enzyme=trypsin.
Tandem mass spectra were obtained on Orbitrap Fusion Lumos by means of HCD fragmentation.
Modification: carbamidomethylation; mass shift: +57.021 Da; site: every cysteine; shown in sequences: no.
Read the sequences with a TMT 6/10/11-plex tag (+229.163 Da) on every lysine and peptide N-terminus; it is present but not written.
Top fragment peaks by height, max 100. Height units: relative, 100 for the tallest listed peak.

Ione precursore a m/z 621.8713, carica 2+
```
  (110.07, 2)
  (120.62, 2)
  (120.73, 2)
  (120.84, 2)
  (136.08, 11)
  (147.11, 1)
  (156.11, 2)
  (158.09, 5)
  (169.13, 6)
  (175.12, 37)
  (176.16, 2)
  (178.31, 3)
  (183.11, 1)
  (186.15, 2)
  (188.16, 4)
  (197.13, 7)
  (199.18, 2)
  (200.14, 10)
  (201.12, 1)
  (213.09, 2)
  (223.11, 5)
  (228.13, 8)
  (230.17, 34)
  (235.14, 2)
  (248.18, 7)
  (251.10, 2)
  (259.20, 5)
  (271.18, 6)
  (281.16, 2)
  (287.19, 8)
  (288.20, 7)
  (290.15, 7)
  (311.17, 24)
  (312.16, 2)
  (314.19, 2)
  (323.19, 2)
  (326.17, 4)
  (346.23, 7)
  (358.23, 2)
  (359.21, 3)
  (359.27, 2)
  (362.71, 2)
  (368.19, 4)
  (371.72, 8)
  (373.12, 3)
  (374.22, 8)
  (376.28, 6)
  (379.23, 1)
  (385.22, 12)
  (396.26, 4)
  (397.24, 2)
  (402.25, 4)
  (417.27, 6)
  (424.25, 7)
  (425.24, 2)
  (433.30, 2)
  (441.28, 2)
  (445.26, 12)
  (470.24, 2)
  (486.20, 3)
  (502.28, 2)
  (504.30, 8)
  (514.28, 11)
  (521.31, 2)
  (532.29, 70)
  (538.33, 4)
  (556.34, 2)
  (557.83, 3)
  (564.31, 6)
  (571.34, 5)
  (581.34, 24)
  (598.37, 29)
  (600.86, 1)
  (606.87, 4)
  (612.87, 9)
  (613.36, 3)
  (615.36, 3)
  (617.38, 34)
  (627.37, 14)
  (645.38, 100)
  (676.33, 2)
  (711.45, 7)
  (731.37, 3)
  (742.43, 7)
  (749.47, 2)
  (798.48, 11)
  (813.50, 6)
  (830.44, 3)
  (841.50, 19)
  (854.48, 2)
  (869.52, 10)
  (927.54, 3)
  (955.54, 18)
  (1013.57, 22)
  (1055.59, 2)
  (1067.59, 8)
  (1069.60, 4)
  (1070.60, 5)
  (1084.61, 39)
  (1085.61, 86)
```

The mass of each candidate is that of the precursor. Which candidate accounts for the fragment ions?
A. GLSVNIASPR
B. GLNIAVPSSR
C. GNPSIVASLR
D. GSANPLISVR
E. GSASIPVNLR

Answer: E

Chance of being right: 0.99
Ion assignments: y1-NH3 (158.09); internal-PV-CO (169.13); y1 (175.12); internal-SI-H2O (183.11); internal-PV (197.13); internal-NL-CO (200.14); internal-SI (201.12); internal-NL (228.13); cleaved tag (230.17); a1 (259.20); y2-NH3 (271.18); b1 (287.19); y2 (288.20); internal-PVN (311.17); a2 (346.23); b2 (374.22); y3-NH3 (385.22); internal-SIPV (397.24); y3 (402.25); a3 (417.27); internal-IPVN (424.25); b3 (445.26); a4 (504.30); b4-H2O (514.28); b4 (532.29); y5-NH3 (581.34); y5 (598.37); precursor-H2O^2 (612.87); precursor-NH3^2 (613.36); a5 (617.38); b5-H2O (627.37); b5 (645.38); y6 (711.45); b6 (742.43); y7 (798.48); a7 (813.50); b7 (841.50); y8 (869.52); a8 (927.54); b8 (955.54)